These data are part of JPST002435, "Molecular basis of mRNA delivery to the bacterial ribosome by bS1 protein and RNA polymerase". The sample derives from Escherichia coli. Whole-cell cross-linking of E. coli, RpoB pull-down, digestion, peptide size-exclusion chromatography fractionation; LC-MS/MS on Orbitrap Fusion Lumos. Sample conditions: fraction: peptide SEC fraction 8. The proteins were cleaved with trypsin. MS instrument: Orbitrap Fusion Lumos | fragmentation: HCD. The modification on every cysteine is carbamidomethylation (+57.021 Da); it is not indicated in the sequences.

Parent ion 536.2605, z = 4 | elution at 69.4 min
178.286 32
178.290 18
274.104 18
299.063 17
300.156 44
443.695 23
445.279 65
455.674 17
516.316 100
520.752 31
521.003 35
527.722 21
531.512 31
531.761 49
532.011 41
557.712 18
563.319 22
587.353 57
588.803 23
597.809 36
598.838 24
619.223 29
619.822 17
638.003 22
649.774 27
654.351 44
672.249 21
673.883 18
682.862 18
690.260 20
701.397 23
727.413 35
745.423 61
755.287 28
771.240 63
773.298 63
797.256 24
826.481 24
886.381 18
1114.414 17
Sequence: SGETEDATIADLAVGTAAGQIK, carrying an aluminium ion in place of three protons (+23.958 Da) at an undetermined site
Match confidence: 0.40
Also possible: none of these 0.60
Precursor neutral mass: 2141.013 Da
Annotation: 516.316 [y5], 445.279 [y4], 773.298 [b8-H2O], 745.423 [y8], 587.353 [y6], 531.761 [prec-H2O 4+], 532.011 [prec-H2O 4+ isotope], 727.413 [y8-H2O], 619.223 [b6], 826.481 [y9-H2O], 672.249 [b7-H2O], 690.260 [b7], 274.104 [b3], 886.381 [b9-H2O], 1114.414 [b11], 619.822 [y13 2+]